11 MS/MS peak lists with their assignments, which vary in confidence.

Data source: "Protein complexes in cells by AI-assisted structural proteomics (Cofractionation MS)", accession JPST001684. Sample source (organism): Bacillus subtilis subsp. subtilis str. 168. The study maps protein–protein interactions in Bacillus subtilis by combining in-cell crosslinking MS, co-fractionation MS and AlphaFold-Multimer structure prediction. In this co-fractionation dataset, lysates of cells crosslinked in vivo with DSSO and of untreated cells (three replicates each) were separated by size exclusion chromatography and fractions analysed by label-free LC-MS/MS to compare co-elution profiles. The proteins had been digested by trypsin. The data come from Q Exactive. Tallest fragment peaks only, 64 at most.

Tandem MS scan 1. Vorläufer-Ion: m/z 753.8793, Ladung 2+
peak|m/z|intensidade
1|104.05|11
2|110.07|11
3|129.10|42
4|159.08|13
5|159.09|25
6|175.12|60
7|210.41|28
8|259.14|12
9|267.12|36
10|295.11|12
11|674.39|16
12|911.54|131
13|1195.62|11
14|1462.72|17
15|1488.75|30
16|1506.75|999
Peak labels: 175.12 [y1 +R], 911.54 [y8], 295.11 [b2 +MY], 259.14 [y2-NH3], 1195.62 [y10-NH3], 267.12 [a2], 1506.75 [parent], 104.05 [Imm-M], 159.09 [Imm-W]
Best match: MYWDRPAPTITR (probable, 90%)
Elemental formula: C68H103N19O18S | Precursor mass error: -0.6 ppm | Matched intensity: 89% | From protein: Type II methyltransferase M1.BsuMI (ydiO, O34939) | Protein positions: 350-361 | Measured neutral mass: 1505.744 Da | Order not fixed by the main ion series: M1-Y2, W3-D4, R5-T11

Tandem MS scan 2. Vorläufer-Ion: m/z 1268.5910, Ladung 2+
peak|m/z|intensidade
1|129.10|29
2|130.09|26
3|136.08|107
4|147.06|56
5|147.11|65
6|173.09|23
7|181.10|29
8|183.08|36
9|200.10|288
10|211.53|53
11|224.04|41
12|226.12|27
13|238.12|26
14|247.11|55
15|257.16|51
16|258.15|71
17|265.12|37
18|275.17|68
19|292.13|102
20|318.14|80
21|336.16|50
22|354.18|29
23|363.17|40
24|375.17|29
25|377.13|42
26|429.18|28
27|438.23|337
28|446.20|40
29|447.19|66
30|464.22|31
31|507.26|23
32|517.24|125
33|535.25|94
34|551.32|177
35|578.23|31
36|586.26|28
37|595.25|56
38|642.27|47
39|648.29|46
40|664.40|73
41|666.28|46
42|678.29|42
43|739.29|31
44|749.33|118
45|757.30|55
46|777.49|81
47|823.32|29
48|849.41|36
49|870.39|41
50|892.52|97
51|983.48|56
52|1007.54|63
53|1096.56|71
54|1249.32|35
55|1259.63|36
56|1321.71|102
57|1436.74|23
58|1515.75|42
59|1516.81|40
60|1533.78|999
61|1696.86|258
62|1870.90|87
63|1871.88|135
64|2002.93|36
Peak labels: 147.11 [y1 +K], 275.17 [y2 +Q], 438.23 [y3 +Y], 551.32 [y4 +I], 664.40 [y5 +L], 777.49 [y6 +L], 892.52 [y7 +D], 1007.54 [y8 +D], 1321.71 [y12], 1436.74 [y13 +D], 1533.78 [y14 +P], 1696.86 [y15 +Y], 1870.90 [y16 +C[+71.0371]], 200.10 [b2 +AQ], 363.17 [b3 +Y], 464.22 [b4 +T], 535.25 [b5 +A], 666.28 [b6 +M], 129.10 [y1-H2O], 130.09 [y1-NH3], 257.16 [y2-H2O], 258.15 [y2-NH3], 183.08 [b2-NH3], 446.20 [b4-H2O], 447.19 [b4-NH3], 517.24 [b5-H2O], 648.29 [b6-H2O], 823.32 [b7-NH3], 507.26 [a5], 173.09 [TA internal], 247.11 [YT-H2O internal], 265.12 [YT internal], 292.13 [QY internal], 318.14 [YTA-H2O internal], 336.16 [YTA internal], 377.13 [AMC[+71.0371] internal], 136.08 [Imm-Y]
Best match: AQYTAMC[+71.0371]YPDGGTVDDLLIYQK (probable, 90%)
From protein: Aminomethyltransferase (gcvT, P54378) | Protein positions: 82-103 | Measured neutral mass: 2535.167 Da

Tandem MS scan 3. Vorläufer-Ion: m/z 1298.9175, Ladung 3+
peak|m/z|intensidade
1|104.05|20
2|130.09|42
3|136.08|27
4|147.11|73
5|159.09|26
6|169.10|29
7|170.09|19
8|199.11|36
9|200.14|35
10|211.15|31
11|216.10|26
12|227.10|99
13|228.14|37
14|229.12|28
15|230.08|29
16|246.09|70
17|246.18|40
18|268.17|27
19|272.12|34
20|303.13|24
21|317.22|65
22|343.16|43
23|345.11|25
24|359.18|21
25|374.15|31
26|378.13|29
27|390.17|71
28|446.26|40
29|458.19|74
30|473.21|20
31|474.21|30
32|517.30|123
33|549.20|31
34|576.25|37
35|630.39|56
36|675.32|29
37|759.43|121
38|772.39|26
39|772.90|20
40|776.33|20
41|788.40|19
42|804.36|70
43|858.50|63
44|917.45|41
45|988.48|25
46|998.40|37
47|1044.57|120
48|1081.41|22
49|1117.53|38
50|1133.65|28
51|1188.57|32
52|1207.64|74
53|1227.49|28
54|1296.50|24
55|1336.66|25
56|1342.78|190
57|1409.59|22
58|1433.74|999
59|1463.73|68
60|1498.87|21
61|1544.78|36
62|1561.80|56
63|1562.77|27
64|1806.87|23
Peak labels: 147.11 [y1 +K], 246.18 [y2 +V], 317.22 [y3 +A], 446.26 [y4 +E], 517.30 [y5 +A], 630.39 [y6 +I], 759.43 [y7 +E], 858.50 [y8 +V], 1044.57 [y9 +W], 1207.64 [y10 +Y], 1433.74 [y12 +PE], 1561.80 [y13 +Q], 1806.87 [y15 +NM], 229.12 [b2 +LD], 343.16 [b3 +N], 458.19 [b4 +D], 998.40 [b8], 1227.49 [b10 +TQ], 130.09 [y1-NH3], 1544.78 [y13-NH3], 772.39 [y13-H2O²⁺], 772.90 [y13-NH3²⁺], 1081.41 [b9-H2O], 1296.50 [b11-H2O], 1409.59 [b12-H2O], 199.11 [PE-CO internal], 200.14 [NI-CO internal], 216.10 [QS internal], 227.10 [PE internal], 228.14 [NI internal], 230.08 [DN internal], 246.09 [MN internal], 272.12 [AEA internal], 303.13 [STN internal], 345.11 [DND internal], 359.18 [LMN internal], 374.15 [NMQ internal], 378.13 [TM[Oxidation]E internal], 390.17 [PEY internal], 474.21 [MNID internal], 576.25 [PEYW internal], 675.32 [PEYWV internal], 804.36 [PEYWVE internal], 104.05 [Imm-M], 136.08 [Imm-Y], 159.09 [Imm-W]
Best match: LDNDYTM[Oxidation]ETQSLMNIDSTNMQPEYWVEIAEAVK (secure, 99%)
Elemental formula: C167H256N40O61S3 | Precursor mass error: -0.4 ppm | Matched intensity: 82% | From protein: L-asparaginase 1 (ansA, P26900) | Protein positions: 38-70 | Measured neutral mass: 3893.731 Da | Order not fixed by the main ion series: L1-D2, Y5-E8, T9-Q10, S11-T18, N19-M20, P22-E23

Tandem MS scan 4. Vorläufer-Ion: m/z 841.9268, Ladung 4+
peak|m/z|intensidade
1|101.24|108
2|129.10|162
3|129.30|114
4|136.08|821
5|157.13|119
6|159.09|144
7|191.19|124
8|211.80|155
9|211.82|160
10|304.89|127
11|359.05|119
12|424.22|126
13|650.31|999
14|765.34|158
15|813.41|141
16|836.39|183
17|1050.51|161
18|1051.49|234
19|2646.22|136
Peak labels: 424.22 [y4], 650.31 [y6 +PE], 765.34 [y7 +D], 836.39 [y8 +A], 1050.51 [y10 +TL], 129.10 [y1-H2O], 136.08 [Imm-Y], 159.09 [Imm-W]
Best match: KGNGYLEGDQYIVTWALGHLVTLADPEGYGK (uncertain, 60%)
Measured neutral mass: 3363.678 Da

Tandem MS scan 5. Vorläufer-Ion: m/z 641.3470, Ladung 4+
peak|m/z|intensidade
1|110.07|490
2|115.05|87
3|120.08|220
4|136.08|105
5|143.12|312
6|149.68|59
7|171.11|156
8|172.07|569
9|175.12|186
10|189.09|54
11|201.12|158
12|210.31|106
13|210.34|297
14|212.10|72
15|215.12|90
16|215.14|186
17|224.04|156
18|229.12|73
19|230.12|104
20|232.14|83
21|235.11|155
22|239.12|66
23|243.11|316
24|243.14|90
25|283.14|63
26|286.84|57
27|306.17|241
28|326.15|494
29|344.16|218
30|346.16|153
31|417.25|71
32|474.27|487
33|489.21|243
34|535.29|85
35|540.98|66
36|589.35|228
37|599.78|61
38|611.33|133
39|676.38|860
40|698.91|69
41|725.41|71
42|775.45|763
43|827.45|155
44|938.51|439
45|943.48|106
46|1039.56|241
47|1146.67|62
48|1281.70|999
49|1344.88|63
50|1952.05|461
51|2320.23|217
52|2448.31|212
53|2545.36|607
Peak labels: 175.12 [y1 +R], 417.25 [y3 +LE], 474.27 [y4 +G], 611.33 [y5 +H], 306.17 [y5²⁺], 540.98 [y14³⁺], 2320.23 [y20], 243.14 [b2 +LE], 827.45 [b7], 1952.05 [b17], 229.12 [y4-NH3²⁺], 215.14 [a2], 1281.70 [parent²⁺], 110.07 [Imm-H]
Best match: LEIVRESDAILREEIANHGLER (probable, 90%)
Elemental formula: C109H184N34O37 | Precursor mass error: +1.1 ppm | Matched intensity: 32% | From protein: GMP synthase [glutamine-hydrolyzing] (guaA, P29727) | Protein positions: 409-430 | Measured neutral mass: 2561.359 Da | Order not fixed by the main ion series: L1-E2, I3-S7, A9-N17, L20-E21

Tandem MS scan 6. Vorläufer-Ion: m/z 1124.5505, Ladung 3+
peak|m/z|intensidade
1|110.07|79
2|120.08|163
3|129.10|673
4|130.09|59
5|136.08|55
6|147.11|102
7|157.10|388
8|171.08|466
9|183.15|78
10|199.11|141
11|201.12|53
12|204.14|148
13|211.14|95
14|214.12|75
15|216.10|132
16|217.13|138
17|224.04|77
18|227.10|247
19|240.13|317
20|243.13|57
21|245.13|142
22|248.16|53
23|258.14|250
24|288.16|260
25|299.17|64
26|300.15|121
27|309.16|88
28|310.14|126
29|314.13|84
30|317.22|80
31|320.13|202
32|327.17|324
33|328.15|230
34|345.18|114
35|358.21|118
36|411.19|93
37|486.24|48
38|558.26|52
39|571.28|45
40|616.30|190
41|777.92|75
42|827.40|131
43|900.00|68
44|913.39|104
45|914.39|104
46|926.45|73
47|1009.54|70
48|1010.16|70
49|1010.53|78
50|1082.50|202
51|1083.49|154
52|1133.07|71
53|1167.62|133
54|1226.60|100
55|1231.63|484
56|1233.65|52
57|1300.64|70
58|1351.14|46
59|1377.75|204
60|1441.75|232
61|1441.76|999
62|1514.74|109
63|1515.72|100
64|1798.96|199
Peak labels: 147.11 [y1 +K], 204.14 [y2 +G], 317.22 [y3 +L], 827.40 [y7], 926.45 [y8 +V], 1231.63 [y11 +PAH], 616.30 [y11²⁺], 1441.75 [y13 +PL], 777.92 [y14²⁺ +L], 1798.96 [y16 +PF], 900.00 [y16²⁺], 1226.60 [y22²⁺], 157.10 [b2 +GV], 258.14 [b3 +T], 345.18 [b4 +S], 571.28 [b6 +PE], 130.09 [y1-NH3], 1167.62 [y11-CH4SO], 1377.75 [y13-CH4SO], 240.13 [b3-H2O], 327.17 [b4-H2O], 129.10 [a2], 183.15 [LP-CO internal], 199.11 [PE-CO internal], 201.12 [VT internal], 211.14 [LP internal], 217.13 [PF-CO internal], 227.10 [PE internal], 245.13 [PF internal], 288.16 [VTS internal], 310.14 [PET-H2O internal], 314.13 [SPE internal], 328.15 [PET internal], 358.21 [PFL internal], 110.07 [Imm-H], 120.08 [Imm-F], 136.08 [Imm-Y]
Best match: GVTSPETTFSTC[+71.0371]FGSPFLPLPAHVYAEM[+15.9949]LGK (probable, 90%)
From protein: Phosphoenolpyruvate carboxykinase (ATP) (pckA, P54418) | Protein positions: 382-412 | Measured neutral mass: 3370.630 Da

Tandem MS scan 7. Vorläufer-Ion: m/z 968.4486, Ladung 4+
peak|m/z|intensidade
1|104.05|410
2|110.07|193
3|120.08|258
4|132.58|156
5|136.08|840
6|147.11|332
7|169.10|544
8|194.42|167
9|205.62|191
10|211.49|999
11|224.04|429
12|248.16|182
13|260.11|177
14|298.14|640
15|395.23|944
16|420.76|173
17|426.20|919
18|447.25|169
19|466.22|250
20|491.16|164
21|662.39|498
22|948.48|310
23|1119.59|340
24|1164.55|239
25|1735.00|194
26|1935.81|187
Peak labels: 147.11 [y1 +K], 248.16 [y2 +T], 395.23 [y3 +F], 662.39 [y6 +PAV], 948.48 [y9 +GND], 1164.55 [y11 +DT], 260.11 [b2 +MQ], 169.10 [PA internal], 298.14 [PAE internal], 426.20 [PAEQ internal], 104.05 [Imm-M], 110.07 [Imm-H], 120.08 [Imm-F], 136.08 [Imm-Y]
Best match: MQGYDVLHPM[Oxidation]GWDAFGLPAEQYALDTGNDPAVFTK (uncertain, 55%)
Measured neutral mass: 3869.765 Da

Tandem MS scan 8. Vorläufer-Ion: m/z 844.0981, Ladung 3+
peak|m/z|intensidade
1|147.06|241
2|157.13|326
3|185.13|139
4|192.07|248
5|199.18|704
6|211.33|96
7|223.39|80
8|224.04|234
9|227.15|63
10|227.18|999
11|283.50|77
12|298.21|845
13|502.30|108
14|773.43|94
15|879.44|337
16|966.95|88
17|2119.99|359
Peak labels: 502.30 [y4], 2119.99 [y19], 227.18 [b2 +LL], 298.21 [b3 +A], 773.43 [b7], 879.44 [b16²⁺], 199.18 [a2], 157.13 [LA-CO internal], 185.13 [LA internal]
Best match: LLAITSC[+71.0371]PNGIAHTYMAAENLQK (probable, 90%)
From protein: PTS system mannose-specific EIIBCA component (manP, O31645) | Protein positions: 3-25 | Measured neutral mass: 2529.272 Da

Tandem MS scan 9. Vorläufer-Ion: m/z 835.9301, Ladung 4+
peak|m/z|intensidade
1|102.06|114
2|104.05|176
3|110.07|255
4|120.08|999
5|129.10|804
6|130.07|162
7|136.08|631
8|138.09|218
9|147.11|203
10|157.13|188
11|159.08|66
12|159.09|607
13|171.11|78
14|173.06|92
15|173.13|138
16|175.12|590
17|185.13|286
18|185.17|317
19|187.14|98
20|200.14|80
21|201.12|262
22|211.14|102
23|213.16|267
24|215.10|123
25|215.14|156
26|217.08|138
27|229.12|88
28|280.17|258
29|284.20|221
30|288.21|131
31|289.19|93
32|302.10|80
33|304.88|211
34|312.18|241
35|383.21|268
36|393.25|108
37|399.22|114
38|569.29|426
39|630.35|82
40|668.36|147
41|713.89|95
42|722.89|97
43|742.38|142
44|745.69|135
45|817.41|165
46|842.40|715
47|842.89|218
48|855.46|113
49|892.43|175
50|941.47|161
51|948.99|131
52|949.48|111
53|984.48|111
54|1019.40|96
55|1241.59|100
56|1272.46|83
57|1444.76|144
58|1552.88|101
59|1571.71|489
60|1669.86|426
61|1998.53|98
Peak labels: 175.12 [y1 +R], 312.18 [y2 +H], 383.21 [y3 +A], 569.29 [y4 +W], 668.36 [y5 +V], 842.40 [y6 +C[+71.0371]], 941.47 [y7 +V], 1241.59 [y10 +GNE], 1571.71 [y13 +TDN], 842.89 [y14²⁺ +L], 892.43 [y15²⁺ +V], 984.48 [y17²⁺ +AL], 1444.76 [b15], 722.89 [b15²⁺], 211.14 [b2-NH3], 713.89 [b15-H2O²⁺], 284.20 [ALV internal], 102.06 [Imm-E], 104.05 [Imm-M], 110.07 [Imm-H], 159.09 [Imm-W]
Best match: KVTMLGAGSWGTALALVLTDNGNEVC[+71.0371]VWAHR (probable, 90%)
From protein: Glycerol-3-phosphate dehydrogenase [NAD(P)+] (gpsA, P46919) | Protein positions: 3-33 | Measured neutral mass: 3339.691 Da

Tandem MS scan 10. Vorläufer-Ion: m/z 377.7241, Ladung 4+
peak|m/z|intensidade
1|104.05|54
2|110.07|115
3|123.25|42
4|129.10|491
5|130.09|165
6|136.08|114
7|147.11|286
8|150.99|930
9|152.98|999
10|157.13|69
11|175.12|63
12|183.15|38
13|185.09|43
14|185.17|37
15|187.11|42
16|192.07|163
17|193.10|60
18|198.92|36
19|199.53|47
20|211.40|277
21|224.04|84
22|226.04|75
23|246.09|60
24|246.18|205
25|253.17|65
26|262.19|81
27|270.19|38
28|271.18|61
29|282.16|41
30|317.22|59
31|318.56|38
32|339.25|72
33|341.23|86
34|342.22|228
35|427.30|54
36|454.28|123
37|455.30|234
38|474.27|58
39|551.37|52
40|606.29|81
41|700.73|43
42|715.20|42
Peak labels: 147.11 [y1 +K], 454.28 [y4 +HGL], 341.23 [b3 +ALR], 551.37 [b5 +PL], 129.10 [y1-H2O], 130.09 [y1-NH3], 157.13 [a2], 110.07 [Imm-H], 136.08 [Imm-Y]
Best match: ALRPLPDKYHGLK (probable, 90%)
Elemental formula: C70H114N20O17 | Precursor mass error: +0.1 ppm | Matched intensity: 25% | From protein: Lysine--tRNA ligase (lysS, P37477) | Protein positions: 145-157 | Measured neutral mass: 1506.867 Da | Order not fixed by the main ion series: A1-R3, P4-L5, P6-Y9, H10-L12

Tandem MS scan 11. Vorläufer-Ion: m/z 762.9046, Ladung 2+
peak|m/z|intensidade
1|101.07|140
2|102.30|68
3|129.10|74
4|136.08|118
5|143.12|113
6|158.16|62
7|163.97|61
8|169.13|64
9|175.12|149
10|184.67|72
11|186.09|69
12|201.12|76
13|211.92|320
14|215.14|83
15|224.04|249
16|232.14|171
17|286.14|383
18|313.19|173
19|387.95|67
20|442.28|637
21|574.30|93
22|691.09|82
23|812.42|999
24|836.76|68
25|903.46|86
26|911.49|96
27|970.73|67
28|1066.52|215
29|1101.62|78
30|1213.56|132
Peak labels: 175.12 [y1 +R], 232.14 [y2 +G], 442.28 [y4 +PL], 812.42 [y8], 286.14 [b3 +GID], 911.49 [b9], 143.12 [a2], 201.12 [LS internal], 101.07 [Imm-Q]
Best match: GIDLSQVPTGDPLGR (probable, 90%)
Elemental formula: C65H109N19O23 | Precursor mass error: +0.2 ppm | Matched intensity: 55% | From protein: Dihydrolipoyllysine-residue succinyltransferase component of 2-oxoglutarate dehydrogenase complex (odhB, P16263) | Protein positions: 136-150 | Measured neutral mass: 1523.795 Da | Order not fixed by the main ion series: G1-D3, L4-V7, P8-T9, G10-D11, P12-L13